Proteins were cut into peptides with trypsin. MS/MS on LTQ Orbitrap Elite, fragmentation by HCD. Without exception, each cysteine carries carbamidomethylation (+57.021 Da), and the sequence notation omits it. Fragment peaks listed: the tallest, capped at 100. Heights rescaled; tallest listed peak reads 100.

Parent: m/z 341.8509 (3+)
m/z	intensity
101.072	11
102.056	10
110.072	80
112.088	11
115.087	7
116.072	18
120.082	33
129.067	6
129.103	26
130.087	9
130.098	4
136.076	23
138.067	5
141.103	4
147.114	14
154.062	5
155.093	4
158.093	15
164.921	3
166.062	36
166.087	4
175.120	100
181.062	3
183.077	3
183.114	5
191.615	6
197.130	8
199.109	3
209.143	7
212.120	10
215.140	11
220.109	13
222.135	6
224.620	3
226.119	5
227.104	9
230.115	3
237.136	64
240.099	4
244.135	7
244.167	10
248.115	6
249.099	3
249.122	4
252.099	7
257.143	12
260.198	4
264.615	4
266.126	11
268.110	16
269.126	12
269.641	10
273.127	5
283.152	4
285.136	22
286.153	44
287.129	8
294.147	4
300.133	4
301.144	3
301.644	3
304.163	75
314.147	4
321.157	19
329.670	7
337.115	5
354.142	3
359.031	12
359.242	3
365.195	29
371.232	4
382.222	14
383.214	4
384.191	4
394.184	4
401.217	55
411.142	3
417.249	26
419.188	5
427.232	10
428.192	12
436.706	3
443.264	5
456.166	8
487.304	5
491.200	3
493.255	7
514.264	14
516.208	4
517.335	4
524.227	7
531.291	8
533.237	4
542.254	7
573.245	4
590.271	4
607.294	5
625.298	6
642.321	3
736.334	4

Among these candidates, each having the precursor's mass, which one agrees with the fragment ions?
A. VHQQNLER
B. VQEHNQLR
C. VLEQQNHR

A fits best.

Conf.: 0.99
Annotated peaks: 101.072 immonium Q, 102.056 immonium E, 110.072 immonium H, 112.088 immonium R-NH3, 158.093 y1-NH3, 175.120 y1, 209.143 a2, 237.136 b2, 257.143 y4-H2O^2, 266.126 internal-HQ, 286.153 y2-H2O, 304.163 y2, 365.195 b3, 394.184 internal-HQQ, 417.249 y3, 493.255 b4, 514.264 y4-NH3, 531.291 y4, 590.271 b5-NH3, 607.294 b5, 642.321 y5-NH3